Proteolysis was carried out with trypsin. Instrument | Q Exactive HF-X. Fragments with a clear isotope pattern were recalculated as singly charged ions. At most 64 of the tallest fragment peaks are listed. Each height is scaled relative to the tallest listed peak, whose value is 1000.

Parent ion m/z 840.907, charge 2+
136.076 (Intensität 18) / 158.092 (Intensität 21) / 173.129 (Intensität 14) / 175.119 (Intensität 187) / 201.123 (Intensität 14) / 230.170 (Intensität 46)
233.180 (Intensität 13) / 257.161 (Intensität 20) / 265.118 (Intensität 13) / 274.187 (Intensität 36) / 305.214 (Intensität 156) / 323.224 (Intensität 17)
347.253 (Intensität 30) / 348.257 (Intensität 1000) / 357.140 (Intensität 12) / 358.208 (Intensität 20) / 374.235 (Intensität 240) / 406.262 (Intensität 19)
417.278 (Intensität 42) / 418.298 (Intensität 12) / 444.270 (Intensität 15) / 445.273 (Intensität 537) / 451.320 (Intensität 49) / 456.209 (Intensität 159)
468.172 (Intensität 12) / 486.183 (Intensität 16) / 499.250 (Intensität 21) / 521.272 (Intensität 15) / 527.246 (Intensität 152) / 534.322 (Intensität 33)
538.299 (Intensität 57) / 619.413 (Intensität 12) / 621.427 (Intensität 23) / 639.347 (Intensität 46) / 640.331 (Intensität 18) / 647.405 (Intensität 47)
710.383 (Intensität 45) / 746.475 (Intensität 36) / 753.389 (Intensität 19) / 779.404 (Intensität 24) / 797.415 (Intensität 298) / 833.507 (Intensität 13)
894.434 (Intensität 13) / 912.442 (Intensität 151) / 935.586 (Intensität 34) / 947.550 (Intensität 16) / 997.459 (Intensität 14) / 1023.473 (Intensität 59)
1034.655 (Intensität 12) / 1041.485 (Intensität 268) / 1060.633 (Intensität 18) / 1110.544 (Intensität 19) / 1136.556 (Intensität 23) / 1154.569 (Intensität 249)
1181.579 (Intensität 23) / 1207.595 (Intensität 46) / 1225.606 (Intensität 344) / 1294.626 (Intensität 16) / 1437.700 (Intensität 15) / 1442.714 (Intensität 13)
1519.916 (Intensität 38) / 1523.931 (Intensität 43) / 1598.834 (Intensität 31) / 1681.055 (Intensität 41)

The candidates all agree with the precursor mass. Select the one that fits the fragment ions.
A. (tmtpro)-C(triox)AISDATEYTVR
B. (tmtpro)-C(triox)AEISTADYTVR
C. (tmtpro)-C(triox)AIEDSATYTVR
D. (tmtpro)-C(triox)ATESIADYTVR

Candidate C: (tmtpro)-C(triox)AIEDSATYTVR.

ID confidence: strong
Peak assignments: 175.119 = y1, 274.187 = y2, 538.299 = y4, 639.347 = y5, 710.383 = y6, 797.415 = y7, 912.442 = y8, 1041.485 = y9, 1154.569 = y10, 1225.606 = y11, 456.209 = b1, 527.246 = b2, 640.331 = b3, 158.092 = y1-NH3, 257.161 = y2-NH3, 358.208 = y3-NH3, 521.272 = y4-NH3, 779.404 = y7-H2O, 894.434 = y8-H2O, 1023.473 = y9-H2O, 1136.556 = y10-H2O, 1207.595 = y11-H2O, 499.250 = a2, 173.129 = internal TV-CO, 201.123 = internal TV, 265.118 = internal TY, 136.076 = imm Y, 305.214 = intact tag